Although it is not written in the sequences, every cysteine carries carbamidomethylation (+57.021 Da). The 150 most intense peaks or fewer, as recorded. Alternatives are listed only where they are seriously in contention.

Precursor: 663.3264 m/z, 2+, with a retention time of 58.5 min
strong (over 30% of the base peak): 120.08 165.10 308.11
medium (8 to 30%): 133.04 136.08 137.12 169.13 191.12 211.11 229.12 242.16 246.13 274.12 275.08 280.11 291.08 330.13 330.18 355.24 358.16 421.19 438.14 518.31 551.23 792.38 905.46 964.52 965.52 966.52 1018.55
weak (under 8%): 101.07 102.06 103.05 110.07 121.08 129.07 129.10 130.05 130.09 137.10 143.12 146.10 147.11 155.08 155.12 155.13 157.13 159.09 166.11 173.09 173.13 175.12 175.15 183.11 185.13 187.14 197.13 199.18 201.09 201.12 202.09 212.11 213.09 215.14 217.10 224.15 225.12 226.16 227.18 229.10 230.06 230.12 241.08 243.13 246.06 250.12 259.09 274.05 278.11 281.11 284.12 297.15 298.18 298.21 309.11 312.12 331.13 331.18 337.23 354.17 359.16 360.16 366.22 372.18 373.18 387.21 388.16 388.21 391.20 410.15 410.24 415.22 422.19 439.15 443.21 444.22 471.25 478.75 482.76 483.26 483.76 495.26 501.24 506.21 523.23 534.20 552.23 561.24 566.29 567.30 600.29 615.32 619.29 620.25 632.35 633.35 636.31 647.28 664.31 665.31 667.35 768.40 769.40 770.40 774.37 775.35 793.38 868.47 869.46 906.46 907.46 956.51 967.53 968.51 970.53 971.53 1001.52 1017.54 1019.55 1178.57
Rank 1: FCLICNYLSK(+8)
Reliability: 0.99
PTMs: a heavy SILAC label on K10; Molecular formula: C53[13C]6H92N12[15N]2O16S2; Monoisotopic mass: 1324.6399 Da; Bond coverage: 9 of 9; Species: Homo sapiens
Peak assignments:
120.08 Imm-F
121.08 Imm-F M+1
133.04 Imm-C(cam)
136.08 Imm-Y
137.12 y1-H2O+
155.13 y1+
224.15 y2-H2O+
242.16 y2+
280.11 a2+
281.11 a2+ M+1
308.11 b2+
309.11 b2+ M+1
337.23 y3-H2O+
355.24 y3+
387.21 int CLI
388.16 int ICN
388.21 int CLI M+1
391.20 int NYL
421.19 b3+
422.19 b3+ M+1
438.14 int CNY
439.15 int CNY M+1
518.31 y4+
551.23 int ICNY
552.23 int ICNY M+1
615.32 y5-NH3+
632.35 y5+
633.35 y5+ M+1
774.37 y6-H2O+
775.35 y6-NH3+
792.38 y6+
793.38 y6+ M+1
905.46 y7+
906.46 y7+ M+1
907.46 y7+ M+2
1001.52 y8-NH3+
1018.55 y8+
1019.55 y8+ M+1
1178.57 y9+

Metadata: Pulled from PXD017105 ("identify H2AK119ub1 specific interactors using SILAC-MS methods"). The sample was prepared from Homo sapiens. Conditions of this sample: strain: HEK293T; material: nuclear extract pull-down; extract: mononucleosome pull-down, in-gel digest; bait: H2AK119ub1 mononucleosome and unmodified H2A mononucleosome mixed. Cleaved with trypsin. Instrument and fragmentation method: Q Exactive, HCD.